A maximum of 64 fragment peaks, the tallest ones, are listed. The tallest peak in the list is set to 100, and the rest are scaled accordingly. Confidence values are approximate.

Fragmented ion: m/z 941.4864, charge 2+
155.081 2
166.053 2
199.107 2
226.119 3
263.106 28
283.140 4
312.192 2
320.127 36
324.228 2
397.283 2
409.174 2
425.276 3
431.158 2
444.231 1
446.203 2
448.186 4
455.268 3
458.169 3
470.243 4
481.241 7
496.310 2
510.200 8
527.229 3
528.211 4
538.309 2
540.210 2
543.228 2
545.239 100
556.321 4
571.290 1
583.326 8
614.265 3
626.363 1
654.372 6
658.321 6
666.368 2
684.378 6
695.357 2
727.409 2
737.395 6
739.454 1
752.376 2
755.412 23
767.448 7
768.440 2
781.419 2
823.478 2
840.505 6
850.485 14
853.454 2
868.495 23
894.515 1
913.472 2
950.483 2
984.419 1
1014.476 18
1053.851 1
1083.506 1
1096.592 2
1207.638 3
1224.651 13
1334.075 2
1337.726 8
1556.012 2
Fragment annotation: y1 = 166.05, y2 = 263.11, y3 = 320.13, y4 = 448.19, y5 = 545.24, y6 = 658.32, y10 = 1014.48, b2 = 199.11, b3 = 312.19, b4 = 425.28, b5 = 556.32, b6 = 684.38, b7 = 755.41, b8 = 868.50, b10 = 1096.59, b12 = 1224.65, b13 = 1337.73, y4-NH3 = 431.16, y5-CH4SO = 481.24, y5-NH3 = 528.21, y10-CH4SO = 950.48, b5-H2O = 538.31, b6-H2O = 666.37, b7-H2O = 737.40, b8-H2O = 850.49, a4 = 397.28, a8 = 840.51, int GP = 155.08, int PQ = 226.12, int PQG = 283.14, int PLL = 324.23, int LMQA = 444.23, int PLLM = 455.27, int PMGAL = 470.24, int PLLMQ = 583.33
Candidates: {"TPLLMQALPMGALPQGPM[Oxidation]": 0.99}
Modified residues: oxidation on M18 | Molecular formula: C83H140N20O23S3 | Theoretical neutral mass: 1880.9562 Da | Explained intensity: 84% | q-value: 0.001 | Measured neutral mass: 1880.958 Da | Order not shown by the fragments: T1-P2, P9-M10, G11-A12

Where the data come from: The biological material was derived from Homo sapiens. Sample conditions: strain: C1R.B*07:02; material: B-lymphoblastoid cells; genotype: transfected with HLA-B*07:02; treatment: uninfected; extract: HLA class I peptides immunopurified with W6/32 antibody; fraction: pool 5. Note that the peptides were measured with no protease digestion. Acquisition instrument: Q Exactive.